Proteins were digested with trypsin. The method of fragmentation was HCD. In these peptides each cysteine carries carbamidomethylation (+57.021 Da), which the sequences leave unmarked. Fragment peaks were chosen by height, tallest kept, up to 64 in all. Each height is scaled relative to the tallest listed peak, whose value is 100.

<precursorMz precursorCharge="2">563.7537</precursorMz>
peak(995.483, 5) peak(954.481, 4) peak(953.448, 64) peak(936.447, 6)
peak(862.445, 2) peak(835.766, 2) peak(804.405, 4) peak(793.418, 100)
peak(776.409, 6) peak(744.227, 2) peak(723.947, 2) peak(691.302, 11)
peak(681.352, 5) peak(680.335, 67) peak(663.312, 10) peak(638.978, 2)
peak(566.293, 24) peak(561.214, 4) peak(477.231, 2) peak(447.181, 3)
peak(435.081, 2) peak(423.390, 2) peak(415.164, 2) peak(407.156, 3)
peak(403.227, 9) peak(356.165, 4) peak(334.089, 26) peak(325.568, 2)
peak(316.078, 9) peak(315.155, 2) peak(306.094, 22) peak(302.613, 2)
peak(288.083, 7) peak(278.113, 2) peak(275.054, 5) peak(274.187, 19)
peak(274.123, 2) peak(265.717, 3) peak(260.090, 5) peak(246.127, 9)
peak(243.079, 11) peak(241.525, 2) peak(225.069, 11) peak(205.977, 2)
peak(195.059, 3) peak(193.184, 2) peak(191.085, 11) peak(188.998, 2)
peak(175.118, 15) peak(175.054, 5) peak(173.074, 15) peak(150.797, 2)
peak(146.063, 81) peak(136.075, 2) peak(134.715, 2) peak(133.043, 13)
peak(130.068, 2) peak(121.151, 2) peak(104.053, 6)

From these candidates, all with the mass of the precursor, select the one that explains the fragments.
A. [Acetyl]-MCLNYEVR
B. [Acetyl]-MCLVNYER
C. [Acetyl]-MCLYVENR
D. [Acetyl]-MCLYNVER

The answer is A. Matched b and y ions per candidate: 10 for A, 7 for B, 7 for C and 8 for D.

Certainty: secure, 99%
Assignments:
104.053: Imm-M
133.043: Imm-C(cam)
136.075: Imm-Y
146.063: a1
175.118: y1
246.127: internal-CL-CO
274.123: internal-CL
274.187: y2
278.113: internal-NY
306.094: a2
316.078: b2-H2O
334.089: b2
403.227: y3
407.156: internal-NYE
477.231: y7^2
561.214: b4
566.293: y4
663.312: y5-NH3
680.335: y5
793.418: y6
953.448: y7